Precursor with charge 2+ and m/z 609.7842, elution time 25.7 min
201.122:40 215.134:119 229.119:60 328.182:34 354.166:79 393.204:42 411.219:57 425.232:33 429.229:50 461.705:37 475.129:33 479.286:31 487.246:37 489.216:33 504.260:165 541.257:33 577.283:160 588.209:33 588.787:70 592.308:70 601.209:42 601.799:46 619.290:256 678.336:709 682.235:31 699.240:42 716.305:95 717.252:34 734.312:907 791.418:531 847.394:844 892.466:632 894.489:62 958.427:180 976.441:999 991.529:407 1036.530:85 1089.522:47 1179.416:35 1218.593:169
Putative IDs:
1) EIELDDEDLK, very strong
Mass error: -10.2 ppm; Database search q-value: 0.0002; Protein match: NADP-dependent oxidoreductase domain-containing protein (PDIGIT_LOCUS5697, A0A9W4UC70)
Peak annotations: 215.134 is a_2, 354.166 is b_3-H2O, 475.129 is internal-DDED, 504.260 is y_4, 619.290 is y_5, 716.305 is y_6-H2O, 734.312 is y_6, 847.394 is y_7, 958.427 is y_8-H2O, 976.441 is y_8, 1089.522 is y_9
Likely interfering peptide: EVVTLTSDLSR, 2+, precursor 610.32. Ions: 328.182 is b_3, 429.229 is b_4, 678.336 is y_6, 791.418 is y_7, 892.466 is y_8, 991.529 is y_9

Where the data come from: In terms of species, the sample is from Periconia digitata. Recorded for this sample: strain: Y3 (CNCM I-4278); material: mycelium. enzyme=trypsin. Spectra were acquired on timsTOF Pro.